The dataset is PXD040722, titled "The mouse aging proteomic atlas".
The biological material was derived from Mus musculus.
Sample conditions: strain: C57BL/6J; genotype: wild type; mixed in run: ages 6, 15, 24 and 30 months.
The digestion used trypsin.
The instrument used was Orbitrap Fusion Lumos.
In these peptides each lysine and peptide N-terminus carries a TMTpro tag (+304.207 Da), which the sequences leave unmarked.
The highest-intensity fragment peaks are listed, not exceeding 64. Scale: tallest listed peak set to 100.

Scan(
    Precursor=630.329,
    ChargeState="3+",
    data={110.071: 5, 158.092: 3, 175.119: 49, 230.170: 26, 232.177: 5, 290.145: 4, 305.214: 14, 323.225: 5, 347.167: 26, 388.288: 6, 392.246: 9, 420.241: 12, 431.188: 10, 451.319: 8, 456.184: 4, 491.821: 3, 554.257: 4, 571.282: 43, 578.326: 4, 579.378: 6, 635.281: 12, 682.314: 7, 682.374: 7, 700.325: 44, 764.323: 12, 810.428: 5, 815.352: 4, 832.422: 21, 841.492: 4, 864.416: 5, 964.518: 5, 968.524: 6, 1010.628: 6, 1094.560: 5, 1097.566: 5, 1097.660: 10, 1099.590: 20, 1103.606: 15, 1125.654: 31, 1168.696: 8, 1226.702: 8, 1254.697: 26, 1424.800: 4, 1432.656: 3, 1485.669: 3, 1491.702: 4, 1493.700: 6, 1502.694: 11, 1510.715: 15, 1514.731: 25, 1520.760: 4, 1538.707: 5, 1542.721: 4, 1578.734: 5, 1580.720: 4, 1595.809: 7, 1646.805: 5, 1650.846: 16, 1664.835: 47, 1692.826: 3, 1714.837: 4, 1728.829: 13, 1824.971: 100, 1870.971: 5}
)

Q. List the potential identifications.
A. SWKDEPTM[Oxidation]DR
P(correct): 99%
Alternative assignments: none

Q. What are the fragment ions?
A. 158.09 [y1-17]; 175.12 [y1]; 290.15 [y2]; 305.21 [whole tag]; 392.25 [b1]; 571.28 [y5-64]; 578.33 [b2]; 635.28 [y5]; 700.33 [y6-64]; 764.32 [y6]; 815.35 [y7-64]; 1010.63 [b3]; 1097.66 [a4]; 1125.65 [b4]; 1226.70 [a5]; 1254.70 [b5]